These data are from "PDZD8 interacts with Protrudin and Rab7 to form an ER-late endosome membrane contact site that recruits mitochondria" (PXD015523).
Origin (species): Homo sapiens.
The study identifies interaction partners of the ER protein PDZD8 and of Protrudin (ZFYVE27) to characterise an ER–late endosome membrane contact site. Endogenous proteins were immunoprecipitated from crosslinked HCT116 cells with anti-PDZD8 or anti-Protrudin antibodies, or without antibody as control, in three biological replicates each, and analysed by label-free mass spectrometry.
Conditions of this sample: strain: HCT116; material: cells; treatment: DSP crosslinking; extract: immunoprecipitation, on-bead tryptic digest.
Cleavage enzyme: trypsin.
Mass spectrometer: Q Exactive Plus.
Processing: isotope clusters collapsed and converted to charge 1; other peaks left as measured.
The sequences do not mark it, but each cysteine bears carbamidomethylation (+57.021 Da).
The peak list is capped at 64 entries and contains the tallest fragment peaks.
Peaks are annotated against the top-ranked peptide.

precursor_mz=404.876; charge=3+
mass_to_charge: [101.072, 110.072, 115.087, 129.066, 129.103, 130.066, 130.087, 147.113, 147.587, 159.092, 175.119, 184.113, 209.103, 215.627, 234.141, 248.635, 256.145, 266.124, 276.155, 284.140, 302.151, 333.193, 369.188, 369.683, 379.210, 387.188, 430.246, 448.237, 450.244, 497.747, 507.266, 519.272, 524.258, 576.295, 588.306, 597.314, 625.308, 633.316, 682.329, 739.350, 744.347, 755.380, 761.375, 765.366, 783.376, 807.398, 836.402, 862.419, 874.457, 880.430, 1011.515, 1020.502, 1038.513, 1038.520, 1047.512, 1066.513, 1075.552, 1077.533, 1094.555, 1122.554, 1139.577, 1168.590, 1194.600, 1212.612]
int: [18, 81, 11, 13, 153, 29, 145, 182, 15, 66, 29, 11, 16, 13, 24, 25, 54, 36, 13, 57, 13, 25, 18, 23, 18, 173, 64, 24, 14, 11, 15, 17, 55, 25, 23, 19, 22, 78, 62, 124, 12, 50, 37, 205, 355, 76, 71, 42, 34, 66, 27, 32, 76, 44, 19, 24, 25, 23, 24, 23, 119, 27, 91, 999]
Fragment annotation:
immonium H: 110.07
y1-H2O: 129.10
y1-NH3: 130.09
y1: 147.11
b2^2: 147.59
immonium W: 159.09
y3^2: 215.63
b2-H2O: 276.16
y2: 333.19
y3: 430.25
b4: 524.26
a5: 597.31
b5: 625.31
b6: 682.33
a7: 755.38
b7-H2O: 765.37
b7: 783.38
b8-H2O: 862.42
b8: 880.43
a9: 1038.51
b9: 1066.51
y9: 1075.55
precursor: 1212.61
Possible peptides:
* HRTETGTPWK | 0.99
Modified residues: none
Calculated monoisotopic mass: 1211.6047 Da
Bond coverage: 8 of 9
Source protein: Oxysterol-binding protein-related protein 11 (OSBPL11, Q9BXB4)
Residues the ladder does not order: T3-E4